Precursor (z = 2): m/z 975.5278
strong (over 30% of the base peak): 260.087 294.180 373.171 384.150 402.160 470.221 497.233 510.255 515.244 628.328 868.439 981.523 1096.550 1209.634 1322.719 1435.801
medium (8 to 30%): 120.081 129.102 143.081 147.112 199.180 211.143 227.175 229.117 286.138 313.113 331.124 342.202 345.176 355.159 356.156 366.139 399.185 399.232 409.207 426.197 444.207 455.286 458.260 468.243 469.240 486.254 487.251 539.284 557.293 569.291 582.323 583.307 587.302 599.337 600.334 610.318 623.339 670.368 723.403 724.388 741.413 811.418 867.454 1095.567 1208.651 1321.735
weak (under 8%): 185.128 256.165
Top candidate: AASGDLIIIDLGSTLTN[Deamidated]FK (99%)
Modifications: deamidation on N17
Formula: C87H144N20O30
Calculated monoisotopic mass: 1949.0357 Da
Mass error: +2.7 ppm
Intensity explained: 75%
Bonds covered: 15 of 18
Fragment matches: 147.112 = y1; 294.180 = y2; 409.207 = y3; 510.255 = y4; 623.339 = y5; 724.388 = y6; 811.418 = y7; 868.439 = y8; 981.523 = y9; 1096.550 = y10; 1209.634 = y11; 1322.719 = y12; 1435.801 = y13; 143.081 = b2; 402.160 = b5; 515.244 = b6; 628.328 = b7; 741.413 = b8; 129.102 = y1-H2O; 384.150 = b5-H2O; 497.233 = b6-H2O; 610.318 = b7-H2O; 723.403 = b8-H2O; 1208.651 = b13-H2O; 487.251 = a6; 600.334 = a7; 199.180 = internal LI-CO; 227.175 = internal LI; 229.117 = internal DL; 260.087 = internal SGD; 286.138 = internal GDL; 331.124 = internal ASGD; 342.202 = internal DLI; 373.171 = internal SGDL; 455.286 = internal DLII; 120.081 = immonium F

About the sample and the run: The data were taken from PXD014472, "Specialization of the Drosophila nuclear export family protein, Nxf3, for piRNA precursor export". Sample organism: Drosophila melanogaster. The study asks how piRNA precursors from dual-strand clusters in Drosophila ovaries are exported from the nucleus, and identifies Bootlegger and Nxf3 as required factors. Nxf3 was immunoprecipitated from wild-type ovaries and its co-purifying proteins were identified by mass spectrometry. Recorded for this sample: strain: w1118; material: ovary; genotype: wild type (control); time: 3-5 days old; treatment: Nxf3 immunoprecipitation; extract: anti-Nxf3 immunoprecipitate, on-bead trypsin digest. For digestion, trypsin was used. The peptide ions were fragmented by HCD; the mass spectrometer was Q Exactive HF.